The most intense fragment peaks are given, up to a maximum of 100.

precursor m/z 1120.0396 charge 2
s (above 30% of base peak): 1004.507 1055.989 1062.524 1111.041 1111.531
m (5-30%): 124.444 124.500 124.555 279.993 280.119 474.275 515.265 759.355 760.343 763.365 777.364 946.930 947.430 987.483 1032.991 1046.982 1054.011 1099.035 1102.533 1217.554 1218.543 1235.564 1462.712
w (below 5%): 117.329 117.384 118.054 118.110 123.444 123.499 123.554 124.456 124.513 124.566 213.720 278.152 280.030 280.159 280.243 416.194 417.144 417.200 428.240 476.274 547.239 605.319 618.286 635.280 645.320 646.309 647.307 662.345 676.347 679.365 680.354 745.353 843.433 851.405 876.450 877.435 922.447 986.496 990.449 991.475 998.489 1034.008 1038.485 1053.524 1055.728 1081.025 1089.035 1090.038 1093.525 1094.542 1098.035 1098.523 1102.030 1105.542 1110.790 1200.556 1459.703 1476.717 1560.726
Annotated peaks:
y4: 476.27
y7 +PSC: 763.37
y8 +L: 876.45
y9 +Q: 1004.51
y13: 1462.71
y18++: 1062.52
b3 +DRR: 428.24
b6 +YAD: 777.36
b10: 1235.56
b10++: 618.29
b12 +QL: 1476.72
b16++: 946.93
b17++ +S: 990.45
b18++ +L: 1046.98
y7-H2O: 745.35
y9-H2O: 986.50
y9-NH3: 987.48
y14-NH3: 1560.73
y18-H2O++: 1053.52
y18-NH3++: 1054.01
b6-H2O: 759.36
b6-NH3: 760.34
b9-H2O: 1102.53
b10-H2O: 1217.55
b10-NH3: 1218.54
prec-H2O++: 1111.04
prec-NH3++: 1111.53
int. PSCE: 417.14
b16++ M+1: 947.43
Putative peptide: DRRYADLTEDQLPSCESLK [0.99]
Error: +2.7 ppm; Matched intensity: 61%; Bonds covered: 10 of 18; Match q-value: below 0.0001; From protein: Phosphoglycerate mutase 1 (Pgam1, Q9DBJ1); Position in protein: 139-157; Protein's organism: Mus musculus; Precursor neutral mass: 2238.065 Da; Order taken from the database: Y4-D6, L7-D10, P13-C15

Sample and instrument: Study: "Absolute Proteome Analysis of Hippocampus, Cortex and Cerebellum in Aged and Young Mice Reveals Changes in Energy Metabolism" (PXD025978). Taxonomy: Mus musculus. Sample details: strain: C57BL/10J; extract: SDS lysate, MED FASP LysC and trypsin digest. Peptides were generated by digestion with trypsin. Which instrument and fragmentation? Q Exactive HF and HCD.